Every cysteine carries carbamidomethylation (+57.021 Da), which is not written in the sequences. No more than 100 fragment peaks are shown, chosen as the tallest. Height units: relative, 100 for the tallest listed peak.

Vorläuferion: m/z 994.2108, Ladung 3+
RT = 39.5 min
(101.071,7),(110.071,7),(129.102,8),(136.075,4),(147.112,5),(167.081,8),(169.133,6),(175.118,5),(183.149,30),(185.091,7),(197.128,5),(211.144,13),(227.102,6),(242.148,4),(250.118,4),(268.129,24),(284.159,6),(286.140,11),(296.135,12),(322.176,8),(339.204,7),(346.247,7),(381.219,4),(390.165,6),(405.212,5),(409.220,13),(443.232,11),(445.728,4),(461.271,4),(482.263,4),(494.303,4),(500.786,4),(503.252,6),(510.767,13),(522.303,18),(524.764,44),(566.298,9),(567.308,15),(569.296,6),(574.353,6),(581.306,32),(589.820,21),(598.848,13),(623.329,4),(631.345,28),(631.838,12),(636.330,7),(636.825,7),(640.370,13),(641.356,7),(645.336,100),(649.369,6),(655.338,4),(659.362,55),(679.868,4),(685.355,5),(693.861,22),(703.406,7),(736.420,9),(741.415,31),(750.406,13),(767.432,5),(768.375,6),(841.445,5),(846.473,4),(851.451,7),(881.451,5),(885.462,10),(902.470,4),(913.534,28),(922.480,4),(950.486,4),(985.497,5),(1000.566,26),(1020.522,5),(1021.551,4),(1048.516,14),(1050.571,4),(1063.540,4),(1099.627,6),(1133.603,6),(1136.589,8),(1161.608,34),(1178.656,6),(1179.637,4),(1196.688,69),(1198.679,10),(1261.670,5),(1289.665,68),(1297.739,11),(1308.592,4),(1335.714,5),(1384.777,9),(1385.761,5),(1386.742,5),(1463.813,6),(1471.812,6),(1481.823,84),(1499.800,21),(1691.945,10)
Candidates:
- TGHILHPEYLQPLPSTPVSPIELDAKK: 99%
Mods: none
Theoretical neutral mass: 2979.6070 Da
Share of listed intensity explained: 81%
Measured neutral mass: 2979.611 Da
Residues whose order the peaks leave open: T1-H3, P7-E8, P20-I21, A25-K26
Explained peaks: 645.336 b11²⁺, 1481.823 y14, 1196.688 y11, 1289.665 b11, 659.362 b6, 524.764 b9²⁺, 1161.608 b10, 581.306 b10²⁺, 741.415 y14²⁺, 183.149 internal PL-CO, 913.534 y8, 1000.566 y9, 268.129 internal PST-H2O, 693.861 b12²⁺, 1499.800 b13, 522.303 b5, 1048.516 b9, 640.370 y12-H2O²⁺, 211.144 internal PL, 750.406 b13²⁺, 409.220 b4, 598.848 y11²⁺, 296.135 b3, 443.232 b8²⁺, 286.140 internal PST, 1297.739 y12, 885.462 b8, 1691.945 y16, 1384.777 y13, 167.081 internal PS-H2O, 129.102 y1-H2O, 346.247 y3, 101.071 imm. Q, 339.204 internal LQP, 703.406 y6, 185.091 internal PS, 641.356 b6-H2O, 636.825 b11-NH3²⁺, 110.071 imm. H, 636.330 b11-H2O²⁺, 1471.812 a13, 227.102 internal PE, 1099.627 y10, 390.165 internal PEY, 284.159 internal PVS, 574.353 y5, 503.252 internal PEYL, 649.369 y12²⁺, 1463.813 y14-H2O, 169.133 internal PV-CO, 1133.603 a10, 569.296 internal PSTPVS, 147.112 y1, 1261.670 a11, 197.128 internal PV, 405.212 internal YLQ, 685.355 b12-NH3²⁺, 1020.522 a9, 461.271 y4, 500.786 y9²⁺, 242.148 internal LQ, 846.473 y16²⁺, 482.263 internal PSTPV, 136.075 imm. Y

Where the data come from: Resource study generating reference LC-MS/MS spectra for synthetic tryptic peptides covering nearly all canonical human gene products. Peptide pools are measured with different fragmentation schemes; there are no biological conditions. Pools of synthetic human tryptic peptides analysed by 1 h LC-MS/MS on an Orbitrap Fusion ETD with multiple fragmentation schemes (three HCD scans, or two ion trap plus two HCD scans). Sample conditions: run type: standard. Peptide fragmentation: HCD. These are synthetic peptides, not a digest.